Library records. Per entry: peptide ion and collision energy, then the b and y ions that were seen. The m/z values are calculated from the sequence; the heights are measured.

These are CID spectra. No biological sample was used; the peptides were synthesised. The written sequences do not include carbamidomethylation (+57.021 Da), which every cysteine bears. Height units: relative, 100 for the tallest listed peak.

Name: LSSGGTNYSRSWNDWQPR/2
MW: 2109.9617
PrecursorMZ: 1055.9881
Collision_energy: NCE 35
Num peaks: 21
400.230 1 y3
586.310 86 y4
666.316 1 y10^2+
701.337 3 y5
747.847 2 y11^2+
804.869 1 y12^2+
815.379 3 y6
856.377 1 b15^2+
883.903 1 y14^2+
912.414 2 y15^2+
955.930 4 y16^2+
999.446 1 y17^2+
1001.459 4 y7
1023.485 10 b10
1088.491 9 y8
1110.517 1 b11
1296.597 1 b12
1410.640 3 b13
1525.667 100 b14
1711.746 3 b15
1839.804 7 b16

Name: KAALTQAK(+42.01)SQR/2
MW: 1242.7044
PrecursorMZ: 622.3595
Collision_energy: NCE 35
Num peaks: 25
243.158 1 b5^2+
271.176 1 b3
303.178 2 y2
384.261 5 b4
390.210 8 y3
427.758 2 b8^2+
430.733 1 y7^2+
471.274 2 b9^2+
485.308 4 b5
487.275 2 y8^2+
522.793 3 y9^2+
535.304 8 b10^2+
558.312 11 y10^2+
560.315 8 y4
613.367 100 b6
631.352 11 y5
684.404 2 b7
759.411 18 y6
854.509 7 b8
860.458 23 y7
941.541 2 b9
973.543 7 y8
1044.580 10 y9
1069.600 6 b10
1115.617 15 y10

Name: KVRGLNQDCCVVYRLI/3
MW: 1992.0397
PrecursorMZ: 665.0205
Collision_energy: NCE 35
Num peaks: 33
228.171 1 b2
245.186 2 y2
277.692 2 b5^2+
332.213 1 y5^2+
334.714 3 b6^2+
381.747 3 y6^2+
384.272 13 b3
398.743 8 b7^2+
401.287 27 y3
441.293 6 b4
456.257 66 b8^2+
461.763 5 y7^2+
536.272 29 b9^2+
541.778 16 y8^2+
554.377 16 b5
564.350 100 y4
599.291 23 y9^2+
616.287 49 b10^2+
668.420 8 b6
715.356 57 b12^2+
720.342 5 y11^2+
762.487 78 y6
776.884 1 y12^2+
796.479 29 b7
874.938 41 b14^2+
883.445 24 y14^2+
911.506 30 b8
922.518 57 y7
931.480 29 b15^2+
932.980 35 y15^2+
1071.536 3 b9
1082.549 45 y8
1197.575 9 y9

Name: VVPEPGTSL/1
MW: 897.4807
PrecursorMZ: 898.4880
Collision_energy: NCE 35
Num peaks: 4
474.256 62 y5
680.361 3 b7
700.351 100 y7
767.393 5 b8

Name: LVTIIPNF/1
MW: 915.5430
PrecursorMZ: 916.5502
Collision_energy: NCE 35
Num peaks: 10
280.129 2 y2
314.207 8 b3
377.182 81 y3
427.292 36 b4
490.266 15 y4
540.376 100 b5
603.350 3 y5
637.428 3 b6
704.398 7 y6
751.471 14 b7

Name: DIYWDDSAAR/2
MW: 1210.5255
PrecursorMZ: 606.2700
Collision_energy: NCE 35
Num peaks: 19
175.119 3 y1
229.118 16 b2
246.156 7 y2
317.193 5 y3
317.643 1 y6^2+
392.182 33 b3
404.225 7 y4
492.215 100 y8^2+
519.252 14 y5
548.757 6 y9^2+
578.261 37 b4
634.279 48 y6
693.288 9 b5
808.315 2 b6
820.358 85 y7
895.347 2 b7
966.384 5 b8
983.422 68 y8
1037.421 8 b9